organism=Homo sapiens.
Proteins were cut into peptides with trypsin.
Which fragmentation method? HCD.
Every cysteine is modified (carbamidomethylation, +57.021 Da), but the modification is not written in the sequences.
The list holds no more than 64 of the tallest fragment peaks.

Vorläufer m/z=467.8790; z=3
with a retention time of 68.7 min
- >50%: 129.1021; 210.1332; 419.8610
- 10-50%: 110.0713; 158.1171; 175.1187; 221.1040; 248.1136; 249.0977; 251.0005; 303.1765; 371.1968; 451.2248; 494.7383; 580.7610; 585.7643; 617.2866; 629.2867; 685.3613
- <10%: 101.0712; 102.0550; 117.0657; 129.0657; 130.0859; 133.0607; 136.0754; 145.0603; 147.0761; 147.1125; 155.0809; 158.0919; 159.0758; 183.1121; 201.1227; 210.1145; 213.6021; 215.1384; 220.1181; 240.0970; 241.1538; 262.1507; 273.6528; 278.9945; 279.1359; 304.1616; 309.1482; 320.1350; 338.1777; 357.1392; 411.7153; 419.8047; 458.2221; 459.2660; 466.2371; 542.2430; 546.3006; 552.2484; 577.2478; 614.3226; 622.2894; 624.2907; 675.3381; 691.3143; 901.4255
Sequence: GSPGDSPEENKER
Confidence in the match: firm
Calculated monoisotopic mass: 1400.6168 Da; Intensity explained: 40%; Bonds covered: 9 of 12; Organism: Homo sapiens; Neutral mass: 1400.615 Da; Order not shown by the fragments: G1-S2, P7-E8, N10-K11
Assignments:
175.1187  y1+
304.1616  y2+
546.3006  y4+
273.6528  y4++
675.3381  y5+
338.1777  y5++
901.4255  y7+
451.2248  y7++
494.7383  y8++
552.2484  y9++
580.7610  y10++
629.2867  y11++
419.8610  y11+++
145.0603  b2+
158.0919  y1-NH3+
117.0657  a2+
357.1392  internal SPGD
102.0550  immonium E